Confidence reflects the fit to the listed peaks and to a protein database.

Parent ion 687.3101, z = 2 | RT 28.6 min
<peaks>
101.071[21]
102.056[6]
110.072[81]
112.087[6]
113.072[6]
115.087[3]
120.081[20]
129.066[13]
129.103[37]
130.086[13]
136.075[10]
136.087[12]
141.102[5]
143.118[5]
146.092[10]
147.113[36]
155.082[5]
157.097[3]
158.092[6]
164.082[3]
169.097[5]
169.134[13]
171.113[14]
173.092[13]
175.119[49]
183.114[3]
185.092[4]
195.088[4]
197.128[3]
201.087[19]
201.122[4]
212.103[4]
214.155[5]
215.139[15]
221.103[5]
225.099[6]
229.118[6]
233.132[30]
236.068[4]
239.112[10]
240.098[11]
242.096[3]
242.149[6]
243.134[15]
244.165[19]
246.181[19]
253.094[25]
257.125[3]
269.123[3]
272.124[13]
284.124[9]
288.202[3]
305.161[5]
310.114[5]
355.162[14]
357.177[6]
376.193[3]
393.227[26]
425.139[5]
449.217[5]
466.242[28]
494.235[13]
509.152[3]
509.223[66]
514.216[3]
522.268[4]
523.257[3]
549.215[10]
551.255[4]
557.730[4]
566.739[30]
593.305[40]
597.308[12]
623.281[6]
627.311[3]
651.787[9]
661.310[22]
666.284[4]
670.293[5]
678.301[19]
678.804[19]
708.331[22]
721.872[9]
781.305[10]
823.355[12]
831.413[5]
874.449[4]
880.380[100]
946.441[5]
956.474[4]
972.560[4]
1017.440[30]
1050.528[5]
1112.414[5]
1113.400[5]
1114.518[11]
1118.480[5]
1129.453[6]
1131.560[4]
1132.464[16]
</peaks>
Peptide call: AGIDHGDDAEAFR
Posterior probability: 0.99
Next best: none found
Formula: C57H84N18O22; Precursor error: +3.6 ppm; Bond coverage: 11 of 12; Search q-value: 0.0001; From protein: CCT-beta (PANT1444_LOCUS19259, A0A7S0NE50); Location: 144-156; Species: Phaeocystis antarctica; Residues whose order the peaks leave open: A11-F12
Ion assignments:
101.07 a2
102.06 E immonium
110.07 H immonium
112.09 R-NH3 immonium
120.08 F immonium
129.07 b2
143.12 GI-CO internal
158.09 y1-NH3
171.11 GI internal
173.09 AE-CO internal
175.12 y1
195.09 HG internal
201.09 AE internal
201.12 ID-CO internal
214.16 a3
225.10 DH-CO internal
229.12 ID internal
242.15 b3
253.09 DH internal
272.12 AEA internal
305.16 y2-NH3
310.11 DHG internal
357.18 b4
376.19 y3-NH3
393.23 y3
425.14 DHGD internal
466.24 a5
494.24 b5
509.22 y9++
522.27 y4
551.26 b6
557.73 y10-H2O++
566.74 y10++
593.31 y5
623.28 y11++
651.79 y12++
666.28 b7
678.30 parent-H2O++
678.80 parent-H2O++ isotope
708.33 y6
781.31 b8
823.36 y7
880.38 y8
1017.44 y9
1132.46 y10

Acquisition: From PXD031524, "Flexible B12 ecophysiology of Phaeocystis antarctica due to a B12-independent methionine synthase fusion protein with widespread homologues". The origin of the sample is Phaeocystis antarctica. The sample was digested using trypsin. MS/MS acquired on Q Exactive.